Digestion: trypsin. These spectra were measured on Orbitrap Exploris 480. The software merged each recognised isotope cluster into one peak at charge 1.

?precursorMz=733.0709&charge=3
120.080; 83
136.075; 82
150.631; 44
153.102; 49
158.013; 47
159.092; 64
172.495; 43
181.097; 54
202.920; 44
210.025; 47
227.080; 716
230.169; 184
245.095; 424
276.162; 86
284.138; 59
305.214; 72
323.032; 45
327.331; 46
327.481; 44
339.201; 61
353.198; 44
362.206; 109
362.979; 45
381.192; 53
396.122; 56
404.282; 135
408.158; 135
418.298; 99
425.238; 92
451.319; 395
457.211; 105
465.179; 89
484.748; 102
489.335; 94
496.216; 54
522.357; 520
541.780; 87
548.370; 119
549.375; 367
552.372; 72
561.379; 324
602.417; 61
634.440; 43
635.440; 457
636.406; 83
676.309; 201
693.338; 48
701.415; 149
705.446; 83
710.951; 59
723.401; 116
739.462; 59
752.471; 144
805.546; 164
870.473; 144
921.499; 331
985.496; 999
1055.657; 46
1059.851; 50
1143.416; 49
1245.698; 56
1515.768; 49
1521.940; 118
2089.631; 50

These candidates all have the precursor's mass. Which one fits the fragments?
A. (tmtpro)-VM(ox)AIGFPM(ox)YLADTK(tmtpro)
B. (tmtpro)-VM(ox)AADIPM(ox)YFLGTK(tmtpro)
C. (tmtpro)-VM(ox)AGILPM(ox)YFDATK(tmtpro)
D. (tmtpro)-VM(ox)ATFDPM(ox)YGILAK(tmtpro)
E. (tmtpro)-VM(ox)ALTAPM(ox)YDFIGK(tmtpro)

Chosen: D ((tmtpro)-VM(ox)ATFDPM(ox)YGILAK(tmtpro)). Count the b and y ions that match: 3 for A, 4 for B, 3 for C, 8 for D and 2 for E.

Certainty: secure, 99%
Fragment annotation:
- y(1), 451.319
- y(2), 522.357
- y(3), 635.440
- y(5), 805.546
- b(1), 404.282
- b(4), 723.401
- b(5), 870.473
- b(6), 985.496
- b(6)-CH4SO, 921.499
- int. PM(ox)Y, 408.158
- int. PM(ox)YG, 465.179
- Imm-F, 120.080
- Imm-Y, 136.075
- tag ion, 305.214